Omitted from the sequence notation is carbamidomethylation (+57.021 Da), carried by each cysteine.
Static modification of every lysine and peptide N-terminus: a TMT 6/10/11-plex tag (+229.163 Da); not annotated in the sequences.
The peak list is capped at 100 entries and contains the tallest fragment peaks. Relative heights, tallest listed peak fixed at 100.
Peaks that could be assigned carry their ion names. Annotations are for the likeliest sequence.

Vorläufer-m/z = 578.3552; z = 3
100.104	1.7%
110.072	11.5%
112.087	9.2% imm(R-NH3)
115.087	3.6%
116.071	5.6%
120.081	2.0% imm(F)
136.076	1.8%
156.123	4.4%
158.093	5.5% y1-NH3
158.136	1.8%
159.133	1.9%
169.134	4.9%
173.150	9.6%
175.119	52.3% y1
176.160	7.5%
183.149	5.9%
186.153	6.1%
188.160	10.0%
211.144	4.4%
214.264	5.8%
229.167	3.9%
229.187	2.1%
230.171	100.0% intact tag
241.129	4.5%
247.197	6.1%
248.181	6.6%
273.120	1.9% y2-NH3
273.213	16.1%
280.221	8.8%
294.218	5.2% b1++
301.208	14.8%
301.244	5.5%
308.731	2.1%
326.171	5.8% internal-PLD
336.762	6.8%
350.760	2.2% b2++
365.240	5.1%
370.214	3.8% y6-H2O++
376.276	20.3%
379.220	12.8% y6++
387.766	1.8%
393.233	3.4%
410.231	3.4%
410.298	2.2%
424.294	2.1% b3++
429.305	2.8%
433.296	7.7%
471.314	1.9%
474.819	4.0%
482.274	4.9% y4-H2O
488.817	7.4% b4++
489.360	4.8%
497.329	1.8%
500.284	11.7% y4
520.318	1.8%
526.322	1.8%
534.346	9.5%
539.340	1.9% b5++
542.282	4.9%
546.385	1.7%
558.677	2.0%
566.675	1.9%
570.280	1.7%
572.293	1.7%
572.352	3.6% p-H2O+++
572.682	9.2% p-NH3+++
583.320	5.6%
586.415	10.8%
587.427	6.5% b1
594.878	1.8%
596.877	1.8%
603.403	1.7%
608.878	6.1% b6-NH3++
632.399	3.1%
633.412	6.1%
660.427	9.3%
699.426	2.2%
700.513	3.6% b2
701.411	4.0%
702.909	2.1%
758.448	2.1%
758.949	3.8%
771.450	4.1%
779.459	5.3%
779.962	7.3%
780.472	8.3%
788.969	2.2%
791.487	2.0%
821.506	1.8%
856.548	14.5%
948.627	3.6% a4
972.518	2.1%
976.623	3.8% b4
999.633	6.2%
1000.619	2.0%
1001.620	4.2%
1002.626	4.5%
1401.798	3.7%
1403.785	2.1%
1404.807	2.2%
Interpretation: KLFETRPLDR 0.99
Mods: only the fixed ones; Precursor mass error: +2.1 ppm; Intensity explained: 41%; Bonds covered: 7 of 9; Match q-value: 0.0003; Protein: Xin actin-binding repeat-containing protein 1 (Xirp1, O70373); Protein positions: 193-202

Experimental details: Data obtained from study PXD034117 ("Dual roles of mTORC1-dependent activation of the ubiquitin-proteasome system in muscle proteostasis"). Sample: Mus musculus. Conditions of this sample: material: skeletal muscle. Cleavage enzyme: trypsin. Run on Q Exactive HF.